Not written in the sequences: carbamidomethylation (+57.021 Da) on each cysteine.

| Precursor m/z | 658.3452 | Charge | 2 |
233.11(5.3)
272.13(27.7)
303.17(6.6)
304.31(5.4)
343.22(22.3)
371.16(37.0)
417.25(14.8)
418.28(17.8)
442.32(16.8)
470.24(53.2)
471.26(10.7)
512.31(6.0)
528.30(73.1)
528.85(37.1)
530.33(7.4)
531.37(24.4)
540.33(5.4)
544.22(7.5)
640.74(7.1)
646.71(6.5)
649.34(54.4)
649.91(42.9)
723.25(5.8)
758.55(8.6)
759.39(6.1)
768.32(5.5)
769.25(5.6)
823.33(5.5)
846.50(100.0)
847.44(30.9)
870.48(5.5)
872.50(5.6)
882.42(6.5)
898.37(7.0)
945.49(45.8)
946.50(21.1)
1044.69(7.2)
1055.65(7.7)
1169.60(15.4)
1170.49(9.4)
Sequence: VGDVVWEIDGVK
Confidence in the match: 99%
PTMs: none; Chemical formula: C60H94N14O19; Calculated monoisotopic mass: 1314.6820 Da; Error: -4.6 ppm; Explained intensity: 65%; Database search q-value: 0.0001; Species: Prymnesium parvum; Precursor neutral mass: 1314.676 Da; Order not shown by the fragments: V1-D3, W6-E7, G10-V11
Fragment assignments:
| m/z | ion |
|---|---|
| 303.17 | y3 |
| 418.28 | y4 |
| 531.37 | y5 |
| 846.50 | y7 |
| 945.49 | y8 |
| 1044.69 | y9 |
| 272.13 | b3 |
| 371.16 | b4 |
| 470.24 | b5 |
| 898.37 | b8 |
| 1169.60 | b11 |
| 343.22 | a4 |
| 442.32 | a5 |
| 870.48 | a8 |
| 649.34 | p-H2O 2+ |
| 471.26 | b5 M+1 |
| 847.44 | y7 M+1 |
| 946.50 | y8 M+1 |
| 1170.49 | b11 M+1 |

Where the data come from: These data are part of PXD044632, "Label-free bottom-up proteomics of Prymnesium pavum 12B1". Material from Prymnesium parvum was analysed. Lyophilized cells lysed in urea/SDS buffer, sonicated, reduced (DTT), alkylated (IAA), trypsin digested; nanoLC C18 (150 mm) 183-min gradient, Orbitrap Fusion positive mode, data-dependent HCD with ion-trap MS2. Conditions of this sample: strain: 12B1; material: lyophilized cell pellet; extract: tryptic peptides (urea/SDS lysate). The sample was digested using trypsin. The mass spectrometer used was Orbitrap Fusion, with CID as the fragmentation method. The fragment scans are low resolution (about ±0.5 m/z).